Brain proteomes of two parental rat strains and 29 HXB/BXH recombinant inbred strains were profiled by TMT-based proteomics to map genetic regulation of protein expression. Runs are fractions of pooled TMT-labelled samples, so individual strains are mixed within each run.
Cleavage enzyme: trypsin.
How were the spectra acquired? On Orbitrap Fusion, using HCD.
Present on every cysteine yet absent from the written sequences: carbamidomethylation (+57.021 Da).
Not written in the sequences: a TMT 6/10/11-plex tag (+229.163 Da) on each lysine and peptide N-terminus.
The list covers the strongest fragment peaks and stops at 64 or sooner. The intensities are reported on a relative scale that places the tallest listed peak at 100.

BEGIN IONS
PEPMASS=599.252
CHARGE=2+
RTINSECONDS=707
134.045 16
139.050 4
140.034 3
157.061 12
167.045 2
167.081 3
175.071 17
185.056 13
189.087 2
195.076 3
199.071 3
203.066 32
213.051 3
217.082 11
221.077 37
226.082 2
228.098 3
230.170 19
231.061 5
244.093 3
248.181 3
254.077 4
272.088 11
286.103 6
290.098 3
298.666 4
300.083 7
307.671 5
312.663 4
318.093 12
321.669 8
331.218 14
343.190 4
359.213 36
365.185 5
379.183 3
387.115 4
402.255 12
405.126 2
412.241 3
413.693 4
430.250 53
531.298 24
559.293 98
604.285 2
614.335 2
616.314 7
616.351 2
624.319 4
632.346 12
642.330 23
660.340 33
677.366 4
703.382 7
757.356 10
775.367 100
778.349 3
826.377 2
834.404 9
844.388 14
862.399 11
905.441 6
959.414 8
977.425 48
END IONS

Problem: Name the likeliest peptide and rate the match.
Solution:
* EAETDSDSD, 99%

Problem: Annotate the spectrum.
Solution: y(1) = 134.045; y(2) = 221.077; b(1) = 359.213; b(2) = 430.250; b(3) = 559.293; b(4) = 660.340; b(5) = 775.367; b(6) = 862.399; b(7) = 977.425; y(2)-18 = 203.066; y(3)-18 = 318.093; y(4)-18 = 405.126; b(2)-18 = 412.241; b(4)-18 = 642.330; b(5)-18 = 757.356; b(6)-18 = 844.388; b(7)-18 = 959.414; a(1) = 331.218; a(2) = 402.255; a(3) = 531.298; a(4) = 632.346; a(6) = 834.404; internal TD-28 = 189.087; internal TD-18 = 199.071; internal TD = 217.082; internal SDS-18 = 272.088; internal SDS = 290.098; intact tag = 230.170